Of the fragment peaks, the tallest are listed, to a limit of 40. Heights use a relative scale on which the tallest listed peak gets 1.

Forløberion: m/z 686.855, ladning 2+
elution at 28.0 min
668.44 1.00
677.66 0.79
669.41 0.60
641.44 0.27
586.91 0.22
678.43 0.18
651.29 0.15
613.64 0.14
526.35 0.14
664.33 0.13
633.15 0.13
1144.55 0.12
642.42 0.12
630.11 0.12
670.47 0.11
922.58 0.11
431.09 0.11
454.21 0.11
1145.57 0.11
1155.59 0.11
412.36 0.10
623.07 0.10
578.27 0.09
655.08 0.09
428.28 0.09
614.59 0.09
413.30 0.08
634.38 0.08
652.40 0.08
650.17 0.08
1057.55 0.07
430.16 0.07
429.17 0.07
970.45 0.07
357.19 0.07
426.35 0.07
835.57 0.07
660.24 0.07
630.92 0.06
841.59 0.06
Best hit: ISSYSMLHHVAK, 0.99
Modified residues: none | Chemical formula: C61H97N17O17S | Calculated monoisotopic mass: 1371.6969 Da | Intensity explained: 26% | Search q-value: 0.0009 | Measured neutral mass: 1371.695 Da
Ions assigned: 454.21 is y4 | 586.91 is y10^2+ | 651.29 is b6-H2O | 652.40 is b6-H2O 13C | 677.66 is p-H2O^2+ | 835.57 is y7 | 922.58 is y8 | 1155.59 is b10

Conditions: Taxon: Bacillus subtilis subsp. subtilis str. 168. Recorded for this sample: strain: 168 trp+; material: cells; extract: trypsin digest; method: LTQ Orbitrap Elite, CID. Peptides were generated by digestion with trypsin. Fragmentation by CID. The fragment scans are low resolution (about ±0.5 m/z).